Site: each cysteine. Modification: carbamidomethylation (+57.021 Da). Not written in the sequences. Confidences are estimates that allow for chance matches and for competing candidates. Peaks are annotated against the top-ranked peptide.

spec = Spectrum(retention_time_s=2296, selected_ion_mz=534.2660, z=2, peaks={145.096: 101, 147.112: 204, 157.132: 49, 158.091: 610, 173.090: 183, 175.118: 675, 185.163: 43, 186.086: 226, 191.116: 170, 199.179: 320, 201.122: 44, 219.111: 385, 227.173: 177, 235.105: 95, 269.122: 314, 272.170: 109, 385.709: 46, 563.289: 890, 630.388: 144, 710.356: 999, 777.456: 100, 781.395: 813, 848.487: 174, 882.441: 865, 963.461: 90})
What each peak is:
y_1	175.12
y_2	272.17
y_5	563.29
y_6	710.36
y_7	781.40
y_8	882.44
b_2	186.09
b_3-18	269.12
a_2	158.09
internal-AT-28	145.10
internal-AT	173.09
internal-AF-28	191.12
internal-AF	219.11
internal-FS	235.11
First choice: NATAFGFSPR 0.99
Formula: C48H70N14O14
Monoisotopic mass: 1066.5196 Da
Precursor mass error: -2.0 ppm
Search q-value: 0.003
Measured neutral mass: 1066.517 Da
Order not fixed by the main ion series: N1-A2, G6-S8

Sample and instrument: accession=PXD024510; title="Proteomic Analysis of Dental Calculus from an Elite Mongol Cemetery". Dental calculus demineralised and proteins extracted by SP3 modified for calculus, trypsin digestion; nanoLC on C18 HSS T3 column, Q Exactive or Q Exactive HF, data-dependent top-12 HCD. Digestion protease: trypsin.